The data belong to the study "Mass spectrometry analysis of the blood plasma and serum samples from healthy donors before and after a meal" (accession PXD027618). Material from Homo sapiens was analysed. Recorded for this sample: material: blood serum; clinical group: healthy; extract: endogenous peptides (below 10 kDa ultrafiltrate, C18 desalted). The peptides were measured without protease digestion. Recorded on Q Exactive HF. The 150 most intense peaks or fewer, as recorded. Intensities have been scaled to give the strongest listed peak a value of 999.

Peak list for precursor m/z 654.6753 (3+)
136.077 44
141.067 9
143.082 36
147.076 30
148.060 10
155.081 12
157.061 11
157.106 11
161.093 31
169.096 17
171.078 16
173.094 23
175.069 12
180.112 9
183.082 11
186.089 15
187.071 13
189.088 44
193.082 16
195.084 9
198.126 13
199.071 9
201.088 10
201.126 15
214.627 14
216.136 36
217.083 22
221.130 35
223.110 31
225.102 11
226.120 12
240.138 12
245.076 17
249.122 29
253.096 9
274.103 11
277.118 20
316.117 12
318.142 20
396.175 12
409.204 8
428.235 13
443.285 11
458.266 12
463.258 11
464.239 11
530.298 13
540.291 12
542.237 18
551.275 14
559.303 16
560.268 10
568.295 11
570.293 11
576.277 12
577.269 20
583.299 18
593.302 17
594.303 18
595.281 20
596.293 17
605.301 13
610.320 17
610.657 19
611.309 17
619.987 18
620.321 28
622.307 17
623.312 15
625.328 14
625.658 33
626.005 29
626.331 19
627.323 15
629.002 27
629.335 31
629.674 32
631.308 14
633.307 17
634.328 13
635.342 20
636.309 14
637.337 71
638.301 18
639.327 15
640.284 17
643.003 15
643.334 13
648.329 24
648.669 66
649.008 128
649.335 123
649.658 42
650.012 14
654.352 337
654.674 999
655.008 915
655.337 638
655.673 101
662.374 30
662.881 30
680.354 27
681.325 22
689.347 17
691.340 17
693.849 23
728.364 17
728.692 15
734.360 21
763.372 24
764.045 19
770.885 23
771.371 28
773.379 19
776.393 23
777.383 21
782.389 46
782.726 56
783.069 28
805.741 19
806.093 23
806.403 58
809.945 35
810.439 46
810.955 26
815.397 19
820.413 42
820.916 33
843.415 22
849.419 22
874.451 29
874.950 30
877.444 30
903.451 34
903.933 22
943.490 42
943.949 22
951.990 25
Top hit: none found